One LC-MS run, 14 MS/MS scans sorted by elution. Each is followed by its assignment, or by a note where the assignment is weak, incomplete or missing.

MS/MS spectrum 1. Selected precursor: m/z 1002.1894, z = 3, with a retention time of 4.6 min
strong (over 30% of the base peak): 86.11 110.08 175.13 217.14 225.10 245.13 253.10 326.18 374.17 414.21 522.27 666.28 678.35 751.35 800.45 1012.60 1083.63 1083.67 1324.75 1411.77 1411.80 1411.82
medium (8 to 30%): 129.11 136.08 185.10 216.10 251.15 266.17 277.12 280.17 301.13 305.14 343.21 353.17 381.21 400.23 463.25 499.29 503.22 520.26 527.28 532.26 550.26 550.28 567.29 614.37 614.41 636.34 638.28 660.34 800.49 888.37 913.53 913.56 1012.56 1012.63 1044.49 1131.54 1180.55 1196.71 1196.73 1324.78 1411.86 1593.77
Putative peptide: SPLDHKPFEEYLHSQIAVIGENILVR 90%
Source protein: Elongation factor Ts (tsf, A0AAW9KUZ9) | Measured neutral mass: 3003.546 Da
Ion assignments:
185.10: b2
374.17: int(PFE)
532.26: b5-H2O
550.26: b5
660.34: b6-H2O
666.28: int(PFEEY)
678.35: b6
800.45: y7
913.56: y8
1012.63: y9
1083.67: y10
1180.55: b10
1196.73: y11
1324.78: y12
1411.82: y13
1593.77: b13

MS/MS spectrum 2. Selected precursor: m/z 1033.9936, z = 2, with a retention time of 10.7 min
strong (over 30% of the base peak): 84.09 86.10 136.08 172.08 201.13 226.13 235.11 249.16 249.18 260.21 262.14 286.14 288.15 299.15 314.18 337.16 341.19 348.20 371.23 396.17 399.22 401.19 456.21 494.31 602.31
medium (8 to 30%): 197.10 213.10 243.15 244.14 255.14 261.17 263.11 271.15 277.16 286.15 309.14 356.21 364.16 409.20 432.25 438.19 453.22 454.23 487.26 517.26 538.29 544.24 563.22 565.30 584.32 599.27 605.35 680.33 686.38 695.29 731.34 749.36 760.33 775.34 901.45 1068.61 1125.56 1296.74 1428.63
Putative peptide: no peptide assigned
Measured neutral mass: 2065.973 Da

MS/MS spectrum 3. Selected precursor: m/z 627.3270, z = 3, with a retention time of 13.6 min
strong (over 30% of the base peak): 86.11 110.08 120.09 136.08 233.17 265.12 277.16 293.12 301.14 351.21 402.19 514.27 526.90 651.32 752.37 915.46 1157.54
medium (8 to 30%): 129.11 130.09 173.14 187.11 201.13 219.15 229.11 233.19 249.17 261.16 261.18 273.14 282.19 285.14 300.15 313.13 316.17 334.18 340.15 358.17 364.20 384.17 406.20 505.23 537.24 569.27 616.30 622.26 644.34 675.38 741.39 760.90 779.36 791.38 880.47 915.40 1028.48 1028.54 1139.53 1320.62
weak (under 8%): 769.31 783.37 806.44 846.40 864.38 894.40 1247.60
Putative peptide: LFVSLYEIYTHYGFK 99%
Source protein: Glucose-6-phosphate 1-dehydrogenase (zwf, P56110) | Measured neutral mass: 1878.959 Da
Ion assignments:
233.17: a2
261.16: b2
277.16: y2-NH3
334.18: y3-NH3
351.21: y3
406.20: int(LYE)
514.27: y4
651.32: y5
752.37: y6
1139.53: y9-H2O
1157.54: y9
1320.62: y10

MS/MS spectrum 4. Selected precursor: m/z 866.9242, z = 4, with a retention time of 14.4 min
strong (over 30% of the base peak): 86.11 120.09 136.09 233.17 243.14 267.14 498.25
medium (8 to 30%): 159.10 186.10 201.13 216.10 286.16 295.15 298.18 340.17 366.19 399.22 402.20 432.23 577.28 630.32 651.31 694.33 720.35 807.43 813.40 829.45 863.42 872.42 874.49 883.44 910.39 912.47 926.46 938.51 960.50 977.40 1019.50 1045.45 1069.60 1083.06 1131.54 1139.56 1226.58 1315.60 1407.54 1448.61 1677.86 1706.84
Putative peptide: unidentified
Measured neutral mass: 3463.668 Da

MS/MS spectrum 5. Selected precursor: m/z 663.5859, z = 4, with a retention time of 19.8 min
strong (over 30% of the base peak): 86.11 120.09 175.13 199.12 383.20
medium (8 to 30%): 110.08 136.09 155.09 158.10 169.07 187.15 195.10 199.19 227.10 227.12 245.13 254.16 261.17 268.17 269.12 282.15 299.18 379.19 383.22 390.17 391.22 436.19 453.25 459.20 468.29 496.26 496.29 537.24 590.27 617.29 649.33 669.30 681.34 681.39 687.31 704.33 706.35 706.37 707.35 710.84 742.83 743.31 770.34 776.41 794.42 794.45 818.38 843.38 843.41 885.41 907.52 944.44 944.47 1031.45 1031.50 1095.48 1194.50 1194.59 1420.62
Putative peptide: QGLPGLDLIIFPEYSTHGIM[Oxidation]YDR 90%
Source protein: Aliphatic amidase (amiE, O25067) | Measured neutral mass: 2650.314 Da
Ion assignments:
436.19: y3-NH3
453.25: b5
649.33: y5-CH4SO
706.35: y6-CH4SO
742.83: y12(2+)
770.34: y6
794.45: b8
843.41: y7-CH4SO
907.52: b9
1095.48: y9

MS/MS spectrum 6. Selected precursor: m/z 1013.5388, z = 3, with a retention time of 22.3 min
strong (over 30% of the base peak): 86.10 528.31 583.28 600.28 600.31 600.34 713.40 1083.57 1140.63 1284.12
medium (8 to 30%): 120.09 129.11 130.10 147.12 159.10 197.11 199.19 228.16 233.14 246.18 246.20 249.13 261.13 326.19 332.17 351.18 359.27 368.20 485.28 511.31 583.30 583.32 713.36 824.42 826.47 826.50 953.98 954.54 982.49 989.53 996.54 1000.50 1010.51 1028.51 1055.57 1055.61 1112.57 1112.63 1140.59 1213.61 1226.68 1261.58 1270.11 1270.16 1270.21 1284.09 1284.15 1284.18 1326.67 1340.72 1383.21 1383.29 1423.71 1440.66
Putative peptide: unassigned
Measured neutral mass: 3037.595 Da

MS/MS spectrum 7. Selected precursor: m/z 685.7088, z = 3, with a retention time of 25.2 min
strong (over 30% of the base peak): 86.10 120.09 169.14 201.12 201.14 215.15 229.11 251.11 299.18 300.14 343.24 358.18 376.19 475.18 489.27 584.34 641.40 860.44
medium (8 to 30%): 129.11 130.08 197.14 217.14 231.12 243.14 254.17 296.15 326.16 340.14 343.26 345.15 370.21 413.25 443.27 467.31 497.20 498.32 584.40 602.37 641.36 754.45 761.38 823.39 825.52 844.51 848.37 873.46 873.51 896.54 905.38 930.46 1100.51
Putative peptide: EVFLIEEPMAAAIGAGLPVK 90%
Measured neutral mass: 2054.105 Da
Ion assignments:
201.12: a2
343.24: y3
376.19: b3
489.27: b4
584.34: b5-H2O
641.40: y7
825.52: y9
860.44: b7
896.54: y10

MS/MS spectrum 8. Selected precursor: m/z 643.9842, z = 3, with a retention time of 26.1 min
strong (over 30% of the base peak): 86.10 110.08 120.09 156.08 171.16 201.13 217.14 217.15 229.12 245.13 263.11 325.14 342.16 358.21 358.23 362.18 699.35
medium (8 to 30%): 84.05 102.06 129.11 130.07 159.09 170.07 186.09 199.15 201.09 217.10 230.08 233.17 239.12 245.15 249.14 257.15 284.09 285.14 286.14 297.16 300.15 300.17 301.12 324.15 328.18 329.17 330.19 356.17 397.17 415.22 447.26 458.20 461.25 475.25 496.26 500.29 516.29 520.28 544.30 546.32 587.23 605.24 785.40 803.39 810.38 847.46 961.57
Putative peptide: VVFDLNDAEVEPFLWH 90%
Measured neutral mass: 1928.931 Da
Ion assignments:
159.09: immonium W
342.16: y2
461.25: b4
699.35: y5
785.40: b7-H2O
803.39: b7
810.38: y6-H2O

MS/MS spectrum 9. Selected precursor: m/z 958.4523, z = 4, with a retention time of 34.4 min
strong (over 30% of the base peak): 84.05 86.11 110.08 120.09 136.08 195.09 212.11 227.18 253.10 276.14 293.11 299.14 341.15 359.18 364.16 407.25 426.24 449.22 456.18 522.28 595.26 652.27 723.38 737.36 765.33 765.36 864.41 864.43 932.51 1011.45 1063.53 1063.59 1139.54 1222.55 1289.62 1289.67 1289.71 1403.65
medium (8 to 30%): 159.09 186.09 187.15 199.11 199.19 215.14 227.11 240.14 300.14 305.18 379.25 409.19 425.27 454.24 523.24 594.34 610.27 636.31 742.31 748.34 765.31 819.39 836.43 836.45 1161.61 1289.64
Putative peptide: IGVHDNEVFQTLYYEAMMTGQNPENLIEQYRK 90%
Source protein: Trigger factor (tig, P56420) | Measured neutral mass: 3829.780 Da
Ion assignments:
341.15: int(NPE)
407.25: b4
456.18: int(YYE)
522.28: b5
594.34: y4
636.31: b6
723.38: y5
737.36: a7
748.34: b7-NH3
765.36: b7
836.43: y14-H2O(2+)
836.45: y6
864.41: y21(3+)
864.43: b8
932.51: y7-NH3
1063.59: y8
1139.54: b10
1289.67: y10

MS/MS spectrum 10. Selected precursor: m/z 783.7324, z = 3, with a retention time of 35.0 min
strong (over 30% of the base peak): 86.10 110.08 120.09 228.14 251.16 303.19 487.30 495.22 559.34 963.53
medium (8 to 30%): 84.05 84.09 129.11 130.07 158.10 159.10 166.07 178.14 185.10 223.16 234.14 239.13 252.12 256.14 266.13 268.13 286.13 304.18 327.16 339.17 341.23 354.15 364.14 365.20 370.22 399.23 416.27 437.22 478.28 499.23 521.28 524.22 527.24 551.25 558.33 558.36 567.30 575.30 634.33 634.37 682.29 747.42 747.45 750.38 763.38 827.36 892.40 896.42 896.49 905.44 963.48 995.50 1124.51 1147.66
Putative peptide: GVVHQLITDLAVFEFSNNAM[Oxidation]K 90%
Source protein: Succinyl-CoA:3-ketoacid coenzyme A transferase subunit B (scoB, P56007) | Measured neutral mass: 2348.175 Da
Ion assignments:
521.28: b5
634.37: b6
747.45: b7
763.38: y7-CH4SO
827.36: y7
963.53: b9
1147.66: b11

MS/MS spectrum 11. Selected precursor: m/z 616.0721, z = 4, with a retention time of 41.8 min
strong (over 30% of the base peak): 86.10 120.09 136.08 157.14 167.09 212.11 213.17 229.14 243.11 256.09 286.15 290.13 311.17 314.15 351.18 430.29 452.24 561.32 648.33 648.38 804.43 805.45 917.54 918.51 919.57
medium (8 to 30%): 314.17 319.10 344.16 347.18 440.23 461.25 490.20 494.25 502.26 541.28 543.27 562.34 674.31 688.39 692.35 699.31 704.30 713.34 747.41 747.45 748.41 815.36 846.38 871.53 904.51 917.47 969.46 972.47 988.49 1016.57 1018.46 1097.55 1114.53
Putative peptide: not identified
Measured neutral mass: 2460.259 Da

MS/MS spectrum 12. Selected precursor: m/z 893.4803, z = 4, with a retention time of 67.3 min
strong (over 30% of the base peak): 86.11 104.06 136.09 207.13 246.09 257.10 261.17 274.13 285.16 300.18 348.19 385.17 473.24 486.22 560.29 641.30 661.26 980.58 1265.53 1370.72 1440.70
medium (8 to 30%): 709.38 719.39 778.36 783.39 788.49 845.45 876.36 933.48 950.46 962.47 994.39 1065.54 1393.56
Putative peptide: no reliable match
Measured neutral mass: 3569.892 Da

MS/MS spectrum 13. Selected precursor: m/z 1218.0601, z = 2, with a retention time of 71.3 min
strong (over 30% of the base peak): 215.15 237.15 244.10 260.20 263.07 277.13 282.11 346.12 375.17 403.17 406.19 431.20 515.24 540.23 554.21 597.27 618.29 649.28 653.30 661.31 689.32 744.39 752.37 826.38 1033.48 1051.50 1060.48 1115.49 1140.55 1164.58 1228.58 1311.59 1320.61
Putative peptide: DM[Oxidation]TIVHLC[Carbamidomethyl]EIFEEINEDALK 60%
Measured neutral mass: 2434.106 Da
Ion assignments:
260.20: y2
263.07: b2
1115.49: b9
1228.58: b10

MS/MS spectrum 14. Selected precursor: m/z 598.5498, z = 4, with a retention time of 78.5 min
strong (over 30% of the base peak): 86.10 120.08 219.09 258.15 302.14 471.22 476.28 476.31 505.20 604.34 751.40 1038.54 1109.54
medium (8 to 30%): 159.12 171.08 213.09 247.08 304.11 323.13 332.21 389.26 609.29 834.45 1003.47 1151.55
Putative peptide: SVDMGFFSGIQLAGETFQSTLR 60%
Measured neutral mass: 2390.170 Da
Ion assignments:
476.28: y4
604.34: y5
751.40: y6
834.45: y7-H2O
1038.54: y9
1109.54: y10

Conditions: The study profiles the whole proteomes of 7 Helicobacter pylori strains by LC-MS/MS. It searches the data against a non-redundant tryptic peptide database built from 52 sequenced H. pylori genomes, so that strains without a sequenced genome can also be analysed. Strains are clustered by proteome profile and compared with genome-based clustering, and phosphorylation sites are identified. Sample details: organism: Helicobacter pylori. Digestion of the proteins employed trypsin.